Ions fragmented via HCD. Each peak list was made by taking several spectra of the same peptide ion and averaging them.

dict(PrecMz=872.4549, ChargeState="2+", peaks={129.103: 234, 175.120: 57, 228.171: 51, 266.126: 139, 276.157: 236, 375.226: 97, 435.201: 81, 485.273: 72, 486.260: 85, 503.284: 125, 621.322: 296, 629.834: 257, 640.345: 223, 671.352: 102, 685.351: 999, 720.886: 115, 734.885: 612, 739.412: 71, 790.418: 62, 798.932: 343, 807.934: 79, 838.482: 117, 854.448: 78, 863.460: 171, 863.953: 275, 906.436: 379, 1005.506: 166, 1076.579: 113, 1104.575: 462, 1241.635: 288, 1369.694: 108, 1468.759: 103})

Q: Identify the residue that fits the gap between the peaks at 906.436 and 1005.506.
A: The residue mass of valine (V) is 99.068, which matches the gap of 99.070.

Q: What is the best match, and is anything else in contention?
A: YRDGSVIDVVHQVKE (prob. 0.99)

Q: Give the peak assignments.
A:
* 685.351 = b12 2+
* 734.885 = b13 2+
* 1104.575 = b10
* 906.436 = b8
* 798.932 = b14 2+
* 621.322 = b11 2+
* 1241.635 = b11
* 863.953 = p-NH3 2+
* 276.157 = y2
* 640.345 = y5
* 863.460 = p-H2O 2+
* 1005.506 = b9
* 266.126 = int. HQ
* 503.284 = y4
* 838.482 = y7
* 1076.579 = a10
* 1369.694 = b12
* 1468.759 = b13
* 375.226 = y3
* 486.260 = y4-NH3
* 435.201 = b3
* 485.273 = y4-H2O
* 739.412 = y6
* 790.418 = b14-NH3 2+
* 228.171 = int. VK

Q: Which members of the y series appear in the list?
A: y2, y3, y4, y5, y6 and y7.

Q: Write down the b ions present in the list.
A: b3, b8, b9, b10, b11, b12, b13 and b14.